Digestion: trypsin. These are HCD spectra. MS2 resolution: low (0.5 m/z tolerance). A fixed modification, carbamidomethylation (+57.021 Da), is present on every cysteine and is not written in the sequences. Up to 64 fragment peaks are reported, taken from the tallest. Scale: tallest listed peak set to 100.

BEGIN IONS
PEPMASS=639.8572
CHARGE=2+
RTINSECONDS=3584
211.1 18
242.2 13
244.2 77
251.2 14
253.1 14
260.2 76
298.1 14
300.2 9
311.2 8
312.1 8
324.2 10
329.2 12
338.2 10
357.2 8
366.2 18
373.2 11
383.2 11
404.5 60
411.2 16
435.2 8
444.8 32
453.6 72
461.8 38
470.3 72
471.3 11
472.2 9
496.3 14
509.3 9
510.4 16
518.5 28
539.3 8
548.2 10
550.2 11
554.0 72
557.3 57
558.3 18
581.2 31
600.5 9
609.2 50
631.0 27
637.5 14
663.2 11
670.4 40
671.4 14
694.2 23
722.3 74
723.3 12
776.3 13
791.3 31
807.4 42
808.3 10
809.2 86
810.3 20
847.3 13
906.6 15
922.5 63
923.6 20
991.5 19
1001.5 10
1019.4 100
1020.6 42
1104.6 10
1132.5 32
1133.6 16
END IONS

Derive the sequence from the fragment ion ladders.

For the precursor at m/z 639.8572 in charge state 2+, the neutral mass is 1277.700 Da.

y ions, from the C-terminus, starting at water plus a proton (19.018):
y2 260.2: +241.2 = a gap (could be K/Q + L/I, in either order)
y3 373.2: +113.0 = L/I
y4 470.3: +97.1 = P
y5 557.3: +87.0 = S
y6 670.4: +113.1 = L/I
y7 807.4: +137.0 = H
y8 922.5: +115.1 = D
Last y -> MH+ (whole peptide): 356.2 = unidentified residues

b series (read from the N-terminus; start 1.007, a proton):
b ion 244.2: +243.2 = a gap (could be D + K/Q, or E + N, or G + W, or R + S, in either order)
b ion 357.2: +113.0 = L/I
b ion 472.2: +115.0 = D
b ion 609.2: +137.0 = H
b ion 722.3: +113.1 = L/I
b ion 809.2: +86.9 = S
b ion 1019.4: +210.2 = a gap (could be L/I + P, in either order)
b ion 1132.5: +113.1 = L/I
How far from the last b ion to MH+ minus water? 128.2 = K/Q

Together the steps give <gap 243.2>LDHLSPLL(K/Q), with each open stretch written as its mass. Mass does not tell L from I, so L stands for either.

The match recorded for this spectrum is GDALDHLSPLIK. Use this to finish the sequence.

243.2: GDA, 243.086 by calculation
Total: 1277.698 Da calculated, 1277.700 Da from the precursor.

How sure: 99%
Ions assigned: 242.2 -> y2-H2O; 244.2 -> b3; 260.2 -> y2; 329.2 -> a4; 357.2 -> b4; 373.2 -> y3; 404.5 -> y7(2+); 461.8 -> y8(2+); 470.3 -> y4; 471.3 -> y4 M+1; 472.2 -> b5; 518.5 -> y9(2+); 539.3 -> y5-H2O; 554.0 -> y10(2+); 557.3 -> y5; 558.3 -> y5 M+1; 609.2 -> b6; 631.0 -> p-H2O(2+); 670.4 -> y6; 671.4 -> y6 M+1; 722.3 -> b7; 723.3 -> b7 M+1; 791.3 -> b8-H2O; 807.4 -> y7; 808.3 -> y7 M+1; 809.2 -> b8; 810.3 -> b8 M+1; 922.5 -> y8; 923.6 -> y8 M+1; 1001.5 -> b10-H2O; 1019.4 -> b10; 1020.6 -> b10 M+1; 1104.6 -> a11; 1132.5 -> b11; 1133.6 -> b11 M+1